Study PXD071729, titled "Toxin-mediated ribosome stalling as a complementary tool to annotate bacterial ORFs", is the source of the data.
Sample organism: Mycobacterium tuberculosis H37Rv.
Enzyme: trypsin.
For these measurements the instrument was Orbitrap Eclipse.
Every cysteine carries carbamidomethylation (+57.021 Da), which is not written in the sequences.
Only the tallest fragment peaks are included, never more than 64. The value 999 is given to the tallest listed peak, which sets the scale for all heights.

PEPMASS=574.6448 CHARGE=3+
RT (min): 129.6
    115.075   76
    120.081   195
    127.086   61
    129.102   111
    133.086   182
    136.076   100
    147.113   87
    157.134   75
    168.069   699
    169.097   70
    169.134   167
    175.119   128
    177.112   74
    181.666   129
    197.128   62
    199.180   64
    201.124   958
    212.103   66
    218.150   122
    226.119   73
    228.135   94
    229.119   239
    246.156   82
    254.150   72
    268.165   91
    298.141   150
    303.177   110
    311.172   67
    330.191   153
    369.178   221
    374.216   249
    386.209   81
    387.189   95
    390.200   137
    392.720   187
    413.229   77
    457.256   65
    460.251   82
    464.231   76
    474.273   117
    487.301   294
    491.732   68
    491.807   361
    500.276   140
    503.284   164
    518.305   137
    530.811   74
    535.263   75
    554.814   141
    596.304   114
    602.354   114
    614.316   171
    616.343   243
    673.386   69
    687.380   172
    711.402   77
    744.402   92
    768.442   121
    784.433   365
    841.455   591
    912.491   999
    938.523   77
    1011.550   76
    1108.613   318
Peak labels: y1 +R at 175.12; y3 +AG at 303.18; y4 +A at 374.22; y5 +L at 487.30; y6 +E at 616.34; y7 +A at 687.38; y8 +P at 784.43; y8++ at 392.72; y9 +G at 841.46; y10 +A at 912.49; y12 +PV at 1108.61; y12++ at 554.81; b2 +DL at 229.12; b4 +SA at 387.19; b5 +I at 500.28; b6 +N at 614.32; b3-H2O at 298.14; b4-H2O at 369.18; b6-H2O at 596.30; a2 at 201.12; internal PA at 169.10; internal PV-CO at 169.13; internal PV at 197.13; internal NP at 212.10; internal AGP at 226.12; internal IN at 228.14; internal PVA at 268.17; internal NPV at 311.17
Top hit: DLSAINPVAGPAELAAGR
Posterior probability: 0.99
Mods: none; Molecular formula: C74H124N22O25; Calculated mass: 1720.9108 Da; Matched intensity: 60%; Bonds covered: 13 of 17; From protein: Probable methanol dehydrogenase transcriptional regulatory protein MoxR2 (moxR2, I6YGX9); Residues: 239-256